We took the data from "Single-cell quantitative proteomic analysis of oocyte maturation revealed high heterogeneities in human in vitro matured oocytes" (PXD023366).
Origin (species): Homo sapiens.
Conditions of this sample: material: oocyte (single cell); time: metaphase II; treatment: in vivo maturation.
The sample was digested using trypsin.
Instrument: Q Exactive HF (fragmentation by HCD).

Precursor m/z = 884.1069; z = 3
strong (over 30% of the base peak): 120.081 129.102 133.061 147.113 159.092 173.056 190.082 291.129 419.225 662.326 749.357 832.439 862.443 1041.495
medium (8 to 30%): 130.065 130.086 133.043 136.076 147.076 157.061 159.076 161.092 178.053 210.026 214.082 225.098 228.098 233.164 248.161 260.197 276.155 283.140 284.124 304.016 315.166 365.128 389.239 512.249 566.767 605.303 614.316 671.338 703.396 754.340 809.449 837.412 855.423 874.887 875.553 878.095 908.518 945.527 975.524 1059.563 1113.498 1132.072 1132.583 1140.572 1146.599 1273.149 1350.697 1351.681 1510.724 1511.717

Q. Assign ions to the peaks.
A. 120.081: immonium F | 129.102: y1-H2O | 130.086: y1-NH3 | 133.043: immonium C(cam) | 147.113: y1 | 159.092: immonium W | 276.155: y2 | 315.166: internal-SNL | 365.128: internal-C[Carbamidomethyl]GF | 389.239: y3 | 512.249: b10-H2O++ | 614.316: b6 | 671.338: b7 | 703.396: y6 | 832.439: y7 | 837.412: b9-H2O | 855.423: b9 | 878.095: prec-H2O+++ | 945.527: y8 | 1041.495: b10 | 1059.563: y9 | 1140.572: b11 | 1146.599: y10 | 1350.697: y12 | 1510.724: y13 | 1511.717: y13 13C

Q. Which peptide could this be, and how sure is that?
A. KAEGDLGPSWVC[Carbamidomethyl]GFSNLESQVLEK
Est. probability: 90%

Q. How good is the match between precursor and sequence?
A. The error is +9.2 ppm relative to the theoretical m/z of 884.0988.

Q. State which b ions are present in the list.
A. b6, b7, b9, b10 and b11.

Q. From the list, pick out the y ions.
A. y1, y2, y3, y6, y7, y8, y9, y10, y12 and y13.

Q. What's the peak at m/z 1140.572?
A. Peak at m/z 1140.572, assigned b11: the first 11 residues (KAEGDLGPSWV), charge 1+.